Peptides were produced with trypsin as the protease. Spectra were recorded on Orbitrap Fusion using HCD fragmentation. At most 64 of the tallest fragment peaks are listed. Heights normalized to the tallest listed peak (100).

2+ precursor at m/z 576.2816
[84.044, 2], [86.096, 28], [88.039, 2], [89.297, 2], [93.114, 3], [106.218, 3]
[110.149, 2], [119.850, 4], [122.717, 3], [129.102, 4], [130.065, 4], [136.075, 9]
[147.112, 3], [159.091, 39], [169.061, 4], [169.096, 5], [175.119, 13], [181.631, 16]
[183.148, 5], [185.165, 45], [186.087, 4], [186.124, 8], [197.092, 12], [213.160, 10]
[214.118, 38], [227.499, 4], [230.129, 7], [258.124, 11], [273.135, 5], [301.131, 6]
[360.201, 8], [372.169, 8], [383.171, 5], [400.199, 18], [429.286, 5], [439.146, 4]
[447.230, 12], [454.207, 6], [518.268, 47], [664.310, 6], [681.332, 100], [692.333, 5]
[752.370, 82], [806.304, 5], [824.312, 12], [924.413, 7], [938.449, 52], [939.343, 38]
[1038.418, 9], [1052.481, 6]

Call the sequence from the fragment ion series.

A neutral mass of 1150.549 Da follows from the precursor at m/z 576.2816 with charge 2+.

The y ions, taken from the C-terminus, build up from water plus a proton (19.018):
y1 175.119: +156.101 = R
y3 360.201: +185.082 = a gap that fits A + N, or G + Q (order open)
y4 447.230: +87.029 = S
y5 518.268: +71.038 = A
y6 681.332: +163.064 = Y
y7 752.370: +71.038 = A
y8 938.449: +186.079 = W
y9 1052.481: +114.032 = N
From the final y ion to the whole peptide (MH+): 99.07 = V

b series, reading in from the N-terminus, initial value a proton (1.007):
b2 214.118: +213.111 = a gap that fits G + R, or N + V (order open)
b3 400.199: +186.081 = W

Putting the steps together: VNWAYAS{185.082}R. This is not a full sequence.

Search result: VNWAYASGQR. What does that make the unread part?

GQ weighs 185.080, for the gap of 185.082.
The whole peptide comes to 1150.552 Da, against 1150.549 measured.

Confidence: 99%
Assignments: y6 681.332, y7 752.370, y8 938.449, y5 518.268, immonium W 159.091, b2 214.118, b3 400.199, y1 175.119, y4 447.230, b2-NH3 197.092, internal WA 258.124, immonium Y 136.075, y3 360.201, a2 186.124, internal NWA 372.169, internal WA-CO 230.129, internal NW 301.131, y9 1052.481, b4-NH3 454.207, y6-NH3 664.310, internal NW-CO 273.135, b3-NH3 383.171, internal GQ 186.087, immonium Q-NH3 84.044